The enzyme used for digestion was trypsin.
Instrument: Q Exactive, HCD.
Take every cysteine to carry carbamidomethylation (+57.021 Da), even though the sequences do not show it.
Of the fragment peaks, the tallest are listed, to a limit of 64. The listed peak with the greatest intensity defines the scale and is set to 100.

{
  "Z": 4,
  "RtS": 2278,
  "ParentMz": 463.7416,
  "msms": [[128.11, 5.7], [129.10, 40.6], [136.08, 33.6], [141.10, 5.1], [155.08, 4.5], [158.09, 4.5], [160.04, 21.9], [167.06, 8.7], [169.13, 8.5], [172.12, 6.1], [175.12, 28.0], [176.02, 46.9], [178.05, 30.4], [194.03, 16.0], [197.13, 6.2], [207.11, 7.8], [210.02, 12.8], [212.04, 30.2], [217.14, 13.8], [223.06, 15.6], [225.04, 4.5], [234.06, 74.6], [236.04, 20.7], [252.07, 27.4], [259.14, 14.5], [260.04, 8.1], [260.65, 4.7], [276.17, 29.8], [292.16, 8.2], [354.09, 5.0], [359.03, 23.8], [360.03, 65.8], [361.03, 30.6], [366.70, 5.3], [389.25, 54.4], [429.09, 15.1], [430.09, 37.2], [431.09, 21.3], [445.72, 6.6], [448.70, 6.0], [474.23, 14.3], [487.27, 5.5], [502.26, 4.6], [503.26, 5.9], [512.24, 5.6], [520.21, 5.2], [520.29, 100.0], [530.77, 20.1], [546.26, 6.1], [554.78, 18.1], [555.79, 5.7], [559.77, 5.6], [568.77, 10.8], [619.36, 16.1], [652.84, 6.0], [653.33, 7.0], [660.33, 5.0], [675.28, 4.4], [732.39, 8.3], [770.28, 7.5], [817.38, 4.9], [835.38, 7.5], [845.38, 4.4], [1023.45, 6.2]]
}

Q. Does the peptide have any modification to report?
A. No reportable modification.

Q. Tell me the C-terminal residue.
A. Arginine [R].

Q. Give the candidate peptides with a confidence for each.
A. YKDDQKGMIGPVMITR (0.98)

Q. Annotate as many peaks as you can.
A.
  175.12 y1
  276.17 y2
  389.25 y3
  520.29 y4
  260.65 y4^2+
  619.36 y5
  292.16 b2
  568.77 b10^2+
  158.09 y1-17
  259.14 y2-17
  503.26 y4-17
  817.38 b7-18
  559.77 b10-18^2+
  136.08 imm. Y

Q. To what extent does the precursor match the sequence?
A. m/z calculated: 463.7418. Resulting error: -0.5 ppm.

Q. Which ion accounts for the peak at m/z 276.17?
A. At m/z 276.17 the ion is y2, which denotes the last 2 residues (TR), charge 1+.